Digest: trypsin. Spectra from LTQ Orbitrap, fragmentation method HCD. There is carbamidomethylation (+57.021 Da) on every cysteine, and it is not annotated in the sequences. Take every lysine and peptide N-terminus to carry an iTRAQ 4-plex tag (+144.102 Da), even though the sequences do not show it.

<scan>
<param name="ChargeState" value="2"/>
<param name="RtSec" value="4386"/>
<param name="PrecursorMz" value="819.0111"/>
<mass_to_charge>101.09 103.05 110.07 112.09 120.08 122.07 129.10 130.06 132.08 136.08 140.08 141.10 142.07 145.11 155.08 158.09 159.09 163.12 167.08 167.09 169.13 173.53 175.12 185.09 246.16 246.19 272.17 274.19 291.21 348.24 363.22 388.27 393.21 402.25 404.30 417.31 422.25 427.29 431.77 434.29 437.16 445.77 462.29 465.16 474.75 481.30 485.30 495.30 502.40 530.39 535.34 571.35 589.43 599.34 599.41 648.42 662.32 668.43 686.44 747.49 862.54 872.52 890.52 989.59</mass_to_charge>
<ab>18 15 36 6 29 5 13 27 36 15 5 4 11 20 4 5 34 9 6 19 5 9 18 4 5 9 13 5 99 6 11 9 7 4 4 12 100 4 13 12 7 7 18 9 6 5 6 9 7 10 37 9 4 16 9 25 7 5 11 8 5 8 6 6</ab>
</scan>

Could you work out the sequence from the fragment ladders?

For the precursor at m/z 819.0111 in charge state 2+, the neutral mass is 1636.008 Da.

For the y series, read from the C-terminus and start from water plus a proton (19.018):
y1 291.21: +272.19 = K(+144.10)
y2 422.25: +131.04 = M
y3 535.34: +113.09 = L/I
y4 648.42: +113.08 = L/I
y5 747.49: +99.07 = V
Delta mass, final y ion to intact peptide (MH+): 889.52 = a gap (residues unknown)

Series: b; read from: N-terminus; start: a proton (1.007):
b1 417.31: +416.30 = K(+144.10) with the terminal +144.10
b2 530.39: +113.08 = L/I
b ion 890.52: +360.13 = a gap (residues unknown)
b ion 989.59: +99.07 = V

These steps get as far as KL[360.13 Da]VLLMK, leaving the gaps open. Any L could be I.

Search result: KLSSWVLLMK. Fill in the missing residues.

SSW weighs 360.143, for the gap of 360.13.
Its calculated mass is 1636.011 Da, and the precursor gives 1636.008.

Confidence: very high
Peak annotations: [(422.25, "y2"), (291.21, "y1"), (535.34, "y3"), (159.09, "W immonium"), (648.42, "y4"), (145.11, "cleaved tag"), (417.31, "b1"), (686.44, "b4-H2O"), (530.39, "b2"), (599.41, "b3-H2O"), (495.30, "b6++"), (747.49, "y5"), (872.52, "b5-H2O"), (445.77, "b5++"), (502.40, "a2"), (989.59, "b6"), (890.52, "b5"), (862.54, "a5"), (274.19, "y1-NH3"), (589.43, "a3")]